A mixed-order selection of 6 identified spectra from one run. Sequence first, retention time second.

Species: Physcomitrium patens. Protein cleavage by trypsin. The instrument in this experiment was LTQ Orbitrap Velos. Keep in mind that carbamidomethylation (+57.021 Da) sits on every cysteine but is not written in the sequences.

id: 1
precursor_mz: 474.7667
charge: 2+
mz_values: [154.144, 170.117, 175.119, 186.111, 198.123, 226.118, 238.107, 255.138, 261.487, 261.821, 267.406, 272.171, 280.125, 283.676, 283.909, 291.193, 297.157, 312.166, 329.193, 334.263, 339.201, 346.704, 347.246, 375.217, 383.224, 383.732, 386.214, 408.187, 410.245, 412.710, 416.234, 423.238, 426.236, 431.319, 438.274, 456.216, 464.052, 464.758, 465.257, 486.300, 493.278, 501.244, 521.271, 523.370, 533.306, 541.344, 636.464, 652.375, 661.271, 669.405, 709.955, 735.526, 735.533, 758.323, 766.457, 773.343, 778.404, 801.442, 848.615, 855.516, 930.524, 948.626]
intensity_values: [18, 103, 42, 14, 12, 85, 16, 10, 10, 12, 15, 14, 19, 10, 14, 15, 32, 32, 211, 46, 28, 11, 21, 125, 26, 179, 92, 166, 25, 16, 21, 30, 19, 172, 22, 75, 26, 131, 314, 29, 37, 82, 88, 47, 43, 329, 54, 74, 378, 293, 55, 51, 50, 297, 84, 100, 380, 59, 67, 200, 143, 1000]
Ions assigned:
541.344,y5
669.405,y6
329.193,y3
383.732,y7++
408.187,b4
375.217,y7-NH3++
521.271,b5
766.457,y7
652.375,y6-NH3
175.119,y1
493.278,a5
312.166,y3-NH3
297.157,int APQ
339.201,int PQL
438.274,int PQLV
272.171,y2
Plausible peptides:
1. (pyro)-QAPQLVGPR [99%]
Recorded at 159.7 min

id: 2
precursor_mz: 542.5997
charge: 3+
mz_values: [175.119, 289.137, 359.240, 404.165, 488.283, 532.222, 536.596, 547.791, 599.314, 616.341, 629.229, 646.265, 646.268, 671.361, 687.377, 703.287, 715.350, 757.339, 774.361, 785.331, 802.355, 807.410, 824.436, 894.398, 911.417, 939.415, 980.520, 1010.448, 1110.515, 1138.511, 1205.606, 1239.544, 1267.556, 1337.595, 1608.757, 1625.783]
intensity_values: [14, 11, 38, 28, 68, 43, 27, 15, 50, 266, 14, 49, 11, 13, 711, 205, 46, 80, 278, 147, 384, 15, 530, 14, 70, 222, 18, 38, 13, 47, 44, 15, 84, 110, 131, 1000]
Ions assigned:
1625.783,precursor
687.377,y6
824.436,y7
802.355,b7
774.361,a7
616.341,y5
939.415,b8
703.287,b6
785.331,b7-NH3
1267.556,b11
911.417,a8
488.283,y4
599.314,y5-NH3
646.265,b5
1138.511,b10
1205.606,y11-NH3
532.222,b4
359.240,y3
1010.448,b9
404.165,b3
536.596,precursor-H2O+++
980.520,y9
807.410,y7-NH3
547.791,y10++
175.119,y1
629.229,b5-NH3
1110.515,a10
289.137,b2
Plausible peptides:
1. CKDQNGVHAQEALR [99%]
Recorded at 56.8 min

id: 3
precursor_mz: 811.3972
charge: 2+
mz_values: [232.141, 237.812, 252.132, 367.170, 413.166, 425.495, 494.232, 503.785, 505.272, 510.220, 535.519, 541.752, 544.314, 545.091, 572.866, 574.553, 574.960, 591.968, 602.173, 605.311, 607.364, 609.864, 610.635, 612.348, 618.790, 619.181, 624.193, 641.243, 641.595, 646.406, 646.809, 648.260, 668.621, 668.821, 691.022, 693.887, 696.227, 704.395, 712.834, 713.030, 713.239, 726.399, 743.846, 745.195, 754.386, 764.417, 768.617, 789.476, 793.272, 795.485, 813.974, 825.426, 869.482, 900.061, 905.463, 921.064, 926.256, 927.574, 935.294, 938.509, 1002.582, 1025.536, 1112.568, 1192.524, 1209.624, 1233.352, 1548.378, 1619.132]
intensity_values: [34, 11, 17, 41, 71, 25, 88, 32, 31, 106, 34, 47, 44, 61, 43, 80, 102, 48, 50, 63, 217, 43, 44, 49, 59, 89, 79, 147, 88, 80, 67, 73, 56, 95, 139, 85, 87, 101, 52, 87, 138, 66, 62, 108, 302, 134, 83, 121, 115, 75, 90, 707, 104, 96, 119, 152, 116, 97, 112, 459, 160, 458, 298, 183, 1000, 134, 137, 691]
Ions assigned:
1209.624,y11
825.426,y7
938.509,y8
1025.536,y9
754.386,y6
1112.568,y10
510.220,b5
494.232,y4
413.166,b4
605.311,y11++
232.141,y2
Plausible peptides:
1. (pyro)-QSVDPSSIAFLFDGR [99%]
Recorded at 359.3 min

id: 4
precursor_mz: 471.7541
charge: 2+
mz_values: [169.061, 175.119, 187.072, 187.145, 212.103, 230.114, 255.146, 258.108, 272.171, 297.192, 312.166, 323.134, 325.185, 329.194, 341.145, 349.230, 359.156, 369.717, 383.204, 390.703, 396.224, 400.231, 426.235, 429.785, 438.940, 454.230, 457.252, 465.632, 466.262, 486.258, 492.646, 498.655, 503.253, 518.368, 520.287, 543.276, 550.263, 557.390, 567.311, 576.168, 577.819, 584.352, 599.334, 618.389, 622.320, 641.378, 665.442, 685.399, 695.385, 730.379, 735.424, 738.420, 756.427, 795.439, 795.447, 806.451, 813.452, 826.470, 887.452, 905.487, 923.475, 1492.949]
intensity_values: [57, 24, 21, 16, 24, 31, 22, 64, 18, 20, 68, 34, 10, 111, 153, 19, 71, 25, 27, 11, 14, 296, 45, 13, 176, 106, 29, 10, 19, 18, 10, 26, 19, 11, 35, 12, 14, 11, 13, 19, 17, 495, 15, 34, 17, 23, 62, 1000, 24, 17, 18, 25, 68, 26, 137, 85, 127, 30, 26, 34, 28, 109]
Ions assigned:
685.399,y7
584.352,y6
400.231,y4
341.145,b4-H2O
795.447,y9-H2O
813.452,y9
329.194,y3
454.230,b5-H2O
359.156,b4
312.166,y3-NH3
258.108,b3
169.061,b2-H2O
230.114,a3
383.204,y4-NH3
369.717,y8-H2O++
738.420,y8-H2O
175.119,y1
255.146,y2-NH3
187.072,b2
272.171,y2
543.276,b6
Plausible peptides:
1. (ac)-SGATLAAGPR [99%]
Recorded at 88.9 min

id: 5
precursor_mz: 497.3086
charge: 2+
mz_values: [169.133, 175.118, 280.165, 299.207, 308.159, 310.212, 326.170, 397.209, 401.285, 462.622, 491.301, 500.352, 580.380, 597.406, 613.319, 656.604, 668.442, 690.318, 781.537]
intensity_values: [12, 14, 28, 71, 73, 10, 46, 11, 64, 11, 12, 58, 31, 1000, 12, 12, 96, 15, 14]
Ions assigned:
597.406,y5
668.442,y6
308.159,b3-H2O
299.207,y5++
401.285,y3
500.352,y4
326.170,b3
580.380,y5-NH3
175.118,y1
397.209,b4
310.212,int PVL
Plausible peptides:
1. (pyro)-QTLAPVLLR [99%]
Recorded at 259.4 min

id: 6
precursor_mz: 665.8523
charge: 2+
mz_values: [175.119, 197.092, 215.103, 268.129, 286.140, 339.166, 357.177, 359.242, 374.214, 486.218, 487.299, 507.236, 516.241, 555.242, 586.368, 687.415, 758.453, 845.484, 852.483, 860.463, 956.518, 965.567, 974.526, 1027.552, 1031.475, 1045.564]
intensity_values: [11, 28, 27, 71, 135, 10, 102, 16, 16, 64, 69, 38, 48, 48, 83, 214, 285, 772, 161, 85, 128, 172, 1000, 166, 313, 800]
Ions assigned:
974.526,y9
1045.564,y10
845.484,y8
758.453,y7
687.415,y6
1027.552,y10-H2O
286.140,b3
956.518,y9-H2O
357.177,b4
586.368,y5
268.129,b3-H2O
487.299,y4
486.218,b5
555.242,b6-H2O
197.092,b2-H2O
215.103,b2
359.242,y3
175.119,y1
339.166,b4-H2O
Plausible peptides:
1. (ac)-ATAAESATVQALR [99%]
Recorded at 204.2 min